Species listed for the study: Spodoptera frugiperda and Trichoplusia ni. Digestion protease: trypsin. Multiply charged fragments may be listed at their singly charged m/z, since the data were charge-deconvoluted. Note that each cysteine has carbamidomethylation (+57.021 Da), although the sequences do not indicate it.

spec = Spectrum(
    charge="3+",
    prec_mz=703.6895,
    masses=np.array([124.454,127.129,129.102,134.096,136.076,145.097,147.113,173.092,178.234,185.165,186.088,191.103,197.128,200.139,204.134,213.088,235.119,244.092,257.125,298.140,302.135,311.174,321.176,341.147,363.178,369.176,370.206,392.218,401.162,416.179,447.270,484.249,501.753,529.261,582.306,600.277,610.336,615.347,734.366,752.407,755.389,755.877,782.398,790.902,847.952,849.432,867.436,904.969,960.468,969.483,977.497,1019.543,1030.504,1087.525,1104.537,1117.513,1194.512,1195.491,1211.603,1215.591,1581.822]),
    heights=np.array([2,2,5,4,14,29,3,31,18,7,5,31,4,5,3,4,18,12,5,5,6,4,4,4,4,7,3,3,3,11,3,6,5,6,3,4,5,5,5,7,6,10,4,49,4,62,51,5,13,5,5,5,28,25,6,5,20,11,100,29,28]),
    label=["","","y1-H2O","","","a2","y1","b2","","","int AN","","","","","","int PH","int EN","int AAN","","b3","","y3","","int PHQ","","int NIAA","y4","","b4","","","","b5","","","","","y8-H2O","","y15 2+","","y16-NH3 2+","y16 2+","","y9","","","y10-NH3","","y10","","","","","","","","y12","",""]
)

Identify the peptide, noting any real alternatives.
TAENIAANLPHQPTTSAASSK [99%]

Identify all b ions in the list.
b2, b3, b4 and b5.